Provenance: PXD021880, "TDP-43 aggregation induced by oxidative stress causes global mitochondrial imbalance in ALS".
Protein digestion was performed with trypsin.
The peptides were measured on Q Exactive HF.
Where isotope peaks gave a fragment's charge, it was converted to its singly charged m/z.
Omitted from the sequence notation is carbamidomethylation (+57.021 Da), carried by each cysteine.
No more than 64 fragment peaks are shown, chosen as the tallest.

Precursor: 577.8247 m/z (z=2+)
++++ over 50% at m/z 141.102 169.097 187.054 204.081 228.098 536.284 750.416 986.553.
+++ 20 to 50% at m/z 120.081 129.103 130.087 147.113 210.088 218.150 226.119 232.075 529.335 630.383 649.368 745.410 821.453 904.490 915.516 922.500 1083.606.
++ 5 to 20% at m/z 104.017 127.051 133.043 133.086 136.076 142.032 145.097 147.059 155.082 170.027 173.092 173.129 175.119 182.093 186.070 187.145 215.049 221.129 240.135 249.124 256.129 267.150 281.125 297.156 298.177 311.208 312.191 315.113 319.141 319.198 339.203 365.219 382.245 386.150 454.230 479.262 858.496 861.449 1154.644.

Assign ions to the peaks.
147.113 (y1); 218.150 (y2); 319.198 (y3); 529.335 (y5); 630.383 (y6); 745.410 (y7); 858.496 (y8); 915.516 (y9); 986.553 (y10); 1083.606 (y11); 169.097 (b2); 240.135 (b3); 297.156 (b4); 129.103 (y1-H2O); 130.087 (y1-NH3); 141.102 (a2); 1154.644 (parent); 226.119 (int. PAG); 312.191 (int. TPL); 339.203 (int. PAGI); 454.230 (int. PAGID)

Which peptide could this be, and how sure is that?
APAGIDTPLTAK
Estimated confidence: 0.99